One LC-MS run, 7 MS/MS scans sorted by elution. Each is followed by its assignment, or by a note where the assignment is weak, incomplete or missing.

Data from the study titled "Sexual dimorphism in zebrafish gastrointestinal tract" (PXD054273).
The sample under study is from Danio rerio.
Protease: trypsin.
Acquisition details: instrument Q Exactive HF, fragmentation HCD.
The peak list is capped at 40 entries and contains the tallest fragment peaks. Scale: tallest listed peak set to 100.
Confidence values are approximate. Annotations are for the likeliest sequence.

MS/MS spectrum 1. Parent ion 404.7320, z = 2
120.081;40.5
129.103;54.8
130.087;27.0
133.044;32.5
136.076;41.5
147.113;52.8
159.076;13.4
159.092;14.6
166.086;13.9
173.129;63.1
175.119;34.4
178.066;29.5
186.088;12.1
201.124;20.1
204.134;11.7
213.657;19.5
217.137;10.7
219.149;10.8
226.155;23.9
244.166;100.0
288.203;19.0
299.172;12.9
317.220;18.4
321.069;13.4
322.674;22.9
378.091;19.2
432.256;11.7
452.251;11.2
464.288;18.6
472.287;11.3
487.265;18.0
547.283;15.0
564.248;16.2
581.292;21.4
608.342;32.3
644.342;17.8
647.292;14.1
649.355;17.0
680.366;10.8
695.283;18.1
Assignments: 147.113 is y1, 204.134 is y2, 452.251 is y4, 608.342 is y6, 201.124 is b2, 129.103 is y1-H2O, 130.087 is y1-NH3, 644.342 is b7-H2O, 173.129 is a2, 120.081 is imm F
Suggested sequence: SLVGTFGK
ID confidence: outside chance, 25%
Could also be: something unlisted - favoured, 75%

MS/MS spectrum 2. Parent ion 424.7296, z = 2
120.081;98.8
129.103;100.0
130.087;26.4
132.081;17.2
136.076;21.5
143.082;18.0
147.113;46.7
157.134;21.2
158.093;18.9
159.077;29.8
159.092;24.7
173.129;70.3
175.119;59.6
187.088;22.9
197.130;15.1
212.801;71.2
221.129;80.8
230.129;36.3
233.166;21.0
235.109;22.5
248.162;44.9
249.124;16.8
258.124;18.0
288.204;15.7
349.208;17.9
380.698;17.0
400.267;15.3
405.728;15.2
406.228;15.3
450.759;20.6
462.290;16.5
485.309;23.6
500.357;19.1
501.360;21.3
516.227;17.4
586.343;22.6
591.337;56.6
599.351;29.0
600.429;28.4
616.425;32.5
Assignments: 147.113 is y1, 248.162 is y2, 349.208 is y3, 462.290 is y4, 591.337 is y5, 258.124 is b2, 129.103 is y1-H2O, 130.087 is y1-NH3, 380.698 is y6-NH3++, 230.129 is a2, 159.092 is imm W
Suggested sequence: AWEITTK
ID confidence: probable, 90%
Theoretical neutral mass: 847.4440 Da; Backbone bonds with an ion: 5 of 6

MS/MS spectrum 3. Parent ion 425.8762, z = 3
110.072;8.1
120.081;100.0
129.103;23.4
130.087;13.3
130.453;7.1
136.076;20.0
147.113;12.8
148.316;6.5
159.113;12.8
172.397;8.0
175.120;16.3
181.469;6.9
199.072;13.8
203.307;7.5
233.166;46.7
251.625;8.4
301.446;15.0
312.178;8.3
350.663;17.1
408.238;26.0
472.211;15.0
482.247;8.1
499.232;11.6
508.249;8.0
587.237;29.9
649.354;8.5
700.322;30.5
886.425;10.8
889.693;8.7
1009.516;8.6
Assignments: 175.120 is y1, 312.178 is y2, 472.211 is y3, 587.237 is y4, 700.322 is y5, 350.663 is y5++, 886.425 is y7, 499.232 is y8-H2O++, 233.166 is a2, 110.072 is imm H, 120.081 is imm F
Suggested sequence: FIESVLDC[Carbamidomethyl]HR
ID confidence: probable, 95%
Theoretical neutral mass: 1274.6078 Da; Backbone bonds with an ion: 6 of 9

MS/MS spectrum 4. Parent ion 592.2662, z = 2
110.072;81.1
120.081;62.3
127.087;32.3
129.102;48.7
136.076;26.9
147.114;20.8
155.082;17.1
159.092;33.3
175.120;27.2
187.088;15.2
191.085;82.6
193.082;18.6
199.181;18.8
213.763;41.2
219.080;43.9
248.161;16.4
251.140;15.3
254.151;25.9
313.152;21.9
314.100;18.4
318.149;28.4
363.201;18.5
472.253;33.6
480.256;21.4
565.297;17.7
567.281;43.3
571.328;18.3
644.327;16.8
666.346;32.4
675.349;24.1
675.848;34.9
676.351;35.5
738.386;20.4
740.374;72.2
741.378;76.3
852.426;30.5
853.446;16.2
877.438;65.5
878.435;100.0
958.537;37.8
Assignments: none made
Suggested sequence: none found

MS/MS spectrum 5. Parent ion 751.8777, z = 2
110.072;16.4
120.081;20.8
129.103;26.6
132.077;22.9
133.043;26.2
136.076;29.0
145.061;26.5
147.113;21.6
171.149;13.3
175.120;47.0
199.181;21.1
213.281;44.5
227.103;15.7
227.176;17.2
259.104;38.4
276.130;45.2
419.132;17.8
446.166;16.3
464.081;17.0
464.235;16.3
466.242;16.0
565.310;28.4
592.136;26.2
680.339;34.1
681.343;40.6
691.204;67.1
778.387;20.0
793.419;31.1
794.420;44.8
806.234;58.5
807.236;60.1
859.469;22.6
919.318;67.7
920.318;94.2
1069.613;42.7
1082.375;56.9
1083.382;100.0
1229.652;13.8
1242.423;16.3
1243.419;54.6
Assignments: 175.120 is y1, 859.469 is y8, 1069.613 is y10, 1229.652 is y11, 133.043 is imm C(cam)
Suggested sequence: LC[Carbamidomethyl]C[Carbamidomethyl]PIGLAQEVSR
ID confidence: favoured, 70%
Could also be: something unlisted - outside chance, 30%

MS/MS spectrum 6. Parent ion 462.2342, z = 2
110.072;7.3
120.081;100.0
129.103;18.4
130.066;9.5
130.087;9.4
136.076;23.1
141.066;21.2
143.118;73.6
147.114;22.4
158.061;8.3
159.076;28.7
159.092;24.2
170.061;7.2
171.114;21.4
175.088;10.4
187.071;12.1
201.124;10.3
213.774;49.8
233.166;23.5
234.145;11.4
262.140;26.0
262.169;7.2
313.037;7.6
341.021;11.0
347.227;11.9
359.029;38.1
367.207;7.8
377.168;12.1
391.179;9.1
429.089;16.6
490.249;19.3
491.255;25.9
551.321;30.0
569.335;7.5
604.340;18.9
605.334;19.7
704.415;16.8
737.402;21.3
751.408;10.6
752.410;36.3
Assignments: 147.114 is y1, 234.145 is y2, 347.227 is y3, 551.321 is y5, 737.402 is y6, 187.071 is b2, 129.103 is y1-H2O, 130.087 is y1-NH3, 159.076 is a2, 391.179 is int WGF, 120.081 is imm F, 159.092 is imm W
Suggested sequence: GEWGFLSK
ID confidence: probable, 85%
Could also be: something unlisted - outside chance, 15%
Theoretical neutral mass: 922.4549 Da; Backbone bonds with an ion: 5 of 7

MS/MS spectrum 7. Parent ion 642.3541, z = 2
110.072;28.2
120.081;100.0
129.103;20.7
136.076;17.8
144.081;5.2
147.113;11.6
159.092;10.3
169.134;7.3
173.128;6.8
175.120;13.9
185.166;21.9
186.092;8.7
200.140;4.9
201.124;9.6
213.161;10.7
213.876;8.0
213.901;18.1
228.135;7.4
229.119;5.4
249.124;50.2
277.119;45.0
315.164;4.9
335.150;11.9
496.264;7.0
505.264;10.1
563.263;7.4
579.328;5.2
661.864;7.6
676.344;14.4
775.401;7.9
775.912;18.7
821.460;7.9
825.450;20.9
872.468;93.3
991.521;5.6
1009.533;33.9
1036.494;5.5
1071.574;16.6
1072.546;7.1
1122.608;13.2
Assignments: 175.120 is y1, 579.328 is y5, 821.460 is y7, 213.161 is b2, 185.166 is a2, 120.081 is imm F, 136.076 is imm Y
Suggested sequence: IVSYIESGIFR
ID confidence: uncertain, 50%
Could also be: something unlisted - uncertain, 50%
Probable second peptide in the scan: FEVNNSLLHPVIVEC[Carbamidomethyl]R, charge 3, m/z 642.67; its peaks: 277.119 is b2, 335.150 is y2, 563.263 is y4, 676.344 is y5, 872.468 is y7, 1122.608 is y9